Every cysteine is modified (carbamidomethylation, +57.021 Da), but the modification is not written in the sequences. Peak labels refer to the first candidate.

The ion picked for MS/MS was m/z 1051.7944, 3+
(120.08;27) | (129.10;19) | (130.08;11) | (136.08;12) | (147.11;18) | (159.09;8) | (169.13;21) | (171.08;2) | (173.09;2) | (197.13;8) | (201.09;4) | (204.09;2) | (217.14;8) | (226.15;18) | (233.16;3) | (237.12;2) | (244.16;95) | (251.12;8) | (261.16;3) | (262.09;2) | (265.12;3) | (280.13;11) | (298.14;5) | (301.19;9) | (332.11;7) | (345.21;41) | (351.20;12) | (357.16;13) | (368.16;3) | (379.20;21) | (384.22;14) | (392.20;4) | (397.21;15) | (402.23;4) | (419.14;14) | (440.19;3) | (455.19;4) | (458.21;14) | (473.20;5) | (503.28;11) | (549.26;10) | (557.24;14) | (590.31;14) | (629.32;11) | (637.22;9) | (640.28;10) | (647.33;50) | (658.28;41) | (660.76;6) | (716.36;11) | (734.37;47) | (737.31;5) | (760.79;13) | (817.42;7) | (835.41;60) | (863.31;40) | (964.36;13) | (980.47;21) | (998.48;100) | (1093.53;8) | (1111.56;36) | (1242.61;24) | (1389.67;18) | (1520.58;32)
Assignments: y1 +K = 147.11, y2 +P = 244.16, y3 +T = 345.21, y4 +G = 402.23, y5 +T = 503.28, y6 +S = 590.31, y7 +G = 647.33, y8 +S = 734.37, y9 +T = 835.41, y10 +Y = 998.48, y11 +L = 1111.56, y12 +M = 1242.61, y13 +F = 1389.67, b2 +EA = 201.09, b3 +P = 298.14, b4 +V = 397.21, b5 +C = 557.24, b6 +T = 658.28, b14 = 1520.58, y1-H2O = 129.10, y2-H2O = 226.15, y4-H2O = 384.22, y7-H2O = 629.32, y8-H2O = 716.36, y10-H2O = 980.47, b3-H2O = 280.13, b4-H2O = 379.20, b6-H2O = 640.28, a2 = 173.09, int. PV-CO = 169.13, int. PV = 197.13, int. LF-CO = 233.16, int. YT-CO = 237.12, int. LF = 261.16, int. CT = 262.09, int. YT = 265.12, int. SED = 332.11, int. PVC = 357.16, int. MLF = 392.20, int. SSED = 419.14, int. PVCT = 458.21, imm. F = 120.08, imm. Y = 136.08
Possible peptides: {"EAPVCTPESMSSEDMLFMLYTSGSTGTPK": "very strong, 99%"}
Formula: C133H209N31O49S4
Monoisotopic mass: 3152.3698 Da
Explained intensity: 83%
Cleavages seen: 19 of 28
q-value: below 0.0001
From protein: Acetyl-coenzyme A synthetase 2-like, mitochondrial (Acss1, Q99NB1)
Organism: Mus musculus

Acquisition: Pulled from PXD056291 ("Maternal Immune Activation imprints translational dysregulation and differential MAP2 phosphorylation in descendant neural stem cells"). Organism: Mus musculus. Sample details: material: neural stem cell line from fetal forebrain. Digestion was done with trypsin. MS/MS acquired on Q Exactive.